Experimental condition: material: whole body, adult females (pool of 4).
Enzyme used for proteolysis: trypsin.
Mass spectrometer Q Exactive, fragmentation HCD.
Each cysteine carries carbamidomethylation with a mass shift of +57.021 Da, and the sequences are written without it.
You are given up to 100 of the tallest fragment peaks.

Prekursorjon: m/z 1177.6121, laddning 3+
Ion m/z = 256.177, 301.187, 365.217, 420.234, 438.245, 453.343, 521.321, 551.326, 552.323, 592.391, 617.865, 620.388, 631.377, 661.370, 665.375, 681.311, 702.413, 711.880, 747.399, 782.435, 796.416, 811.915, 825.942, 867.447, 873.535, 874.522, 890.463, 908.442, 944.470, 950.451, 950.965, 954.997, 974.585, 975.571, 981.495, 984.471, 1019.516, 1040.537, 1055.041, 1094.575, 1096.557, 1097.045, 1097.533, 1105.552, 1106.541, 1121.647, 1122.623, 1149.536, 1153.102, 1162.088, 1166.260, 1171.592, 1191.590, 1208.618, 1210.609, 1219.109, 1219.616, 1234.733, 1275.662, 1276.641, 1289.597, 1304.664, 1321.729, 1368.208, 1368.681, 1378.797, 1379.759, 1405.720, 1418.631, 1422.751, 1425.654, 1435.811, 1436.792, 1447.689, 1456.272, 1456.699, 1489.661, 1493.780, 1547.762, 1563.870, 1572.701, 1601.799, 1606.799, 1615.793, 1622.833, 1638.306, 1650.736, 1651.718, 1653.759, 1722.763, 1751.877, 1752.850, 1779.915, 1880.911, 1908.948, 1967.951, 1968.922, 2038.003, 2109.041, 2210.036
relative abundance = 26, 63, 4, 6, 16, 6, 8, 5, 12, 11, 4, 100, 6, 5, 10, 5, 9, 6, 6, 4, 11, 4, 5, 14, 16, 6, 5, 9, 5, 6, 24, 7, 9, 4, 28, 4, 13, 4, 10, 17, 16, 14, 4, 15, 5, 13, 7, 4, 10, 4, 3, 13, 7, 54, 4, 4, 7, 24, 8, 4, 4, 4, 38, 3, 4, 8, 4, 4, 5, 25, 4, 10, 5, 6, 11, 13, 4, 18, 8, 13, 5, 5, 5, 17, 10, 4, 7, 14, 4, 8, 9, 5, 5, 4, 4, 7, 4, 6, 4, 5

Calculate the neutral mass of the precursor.
3529.814 Da, i.e. (m/z − 1.00728) × 3.

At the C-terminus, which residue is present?
Lysine, symbol K.

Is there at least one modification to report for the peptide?
No reportable modification.

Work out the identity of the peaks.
[(301.187, "y(3) +PGK"), (438.245, "y(4) +H"), (551.326, "y(5) +L"), (665.375, "y(6) +N"), (796.416, "y(7) +M"), (867.447, "y(8) +A"), (981.495, "y(9) +N"), (1094.575, "y(10) +L"), (1208.618, "y(11) +N"), (1321.729, "y(12) +I"), (1422.751, "y(13) +T"), (711.880, "y(13)(2+)"), (1493.780, "y(14) +A"), (747.399, "y(14)(2+)"), (1622.833, "y(15) +E"), (811.915, "y(15)(2+)"), (1751.877, "y(16) +E"), (1880.911, "y(17) +E"), (1967.951, "y(18) +S"), (984.471, "y(18)(2+)"), (2210.036, "y(21) +GGQ"), (1638.306, "y(32)(2+)"), (256.177, "b(2) +RV"), (521.321, "b(5) +PPA"), (620.388, "b(6) +V"), (873.535, "b(9) +PGV"), (974.585, "b(10) +T"), (1121.647, "b(11) +F"), (1234.733, "b(12) +L"), (617.865, "b(12)(2+)"), (1378.797, "b(14) +SG"), (1435.811, "b(15) +G"), (1563.870, "b(16) +Q"), (782.435, "b(16)(2+)"), (825.942, "b(17)(2+) +S"), (1779.915, "b(18) +E"), (890.463, "b(18)(2+)"), (1908.948, "b(19) +E"), (954.997, "b(19)(2+)"), (2038.003, "b(20) +E"), (1019.516, "b(20)(2+)"), (2109.041, "b(21) +A"), (1055.041, "b(21)(2+)"), (1105.552, "b(22)(2+) +T"), (1162.088, "b(23)(2+) +I"), (1219.109, "b(24)(2+) +N"), (1275.662, "b(25)(2+) +L"), (1368.208, "b(27)(2+) +NA"), (1615.793, "b(31)(2+)"), (420.234, "y(4)-18"), (1191.590, "y(11)-17"), (1304.664, "y(12)-17"), (1405.720, "y(13)-17"), (1447.689, "y(28)-17(2+)"), (552.323, "b(11)-18(2+)"), (1096.557, "b(22)-18(2+)"), (1097.045, "b(22)-17(2+)"), (1153.102, "b(23)-18(2+)"), (1210.609, "b(24)-17(2+)"), (1606.799, "b(31)-18(2+)"), (592.391, "a(6)"), (1171.592, "prec-18(3+)"), (365.217, "int(VPPA)"), (1219.616, "b(24)(2+) M+1")]

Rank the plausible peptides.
{"RVPPAVPGVTFLSGGQSEEEATINLNAMNLHPGK": "99%"}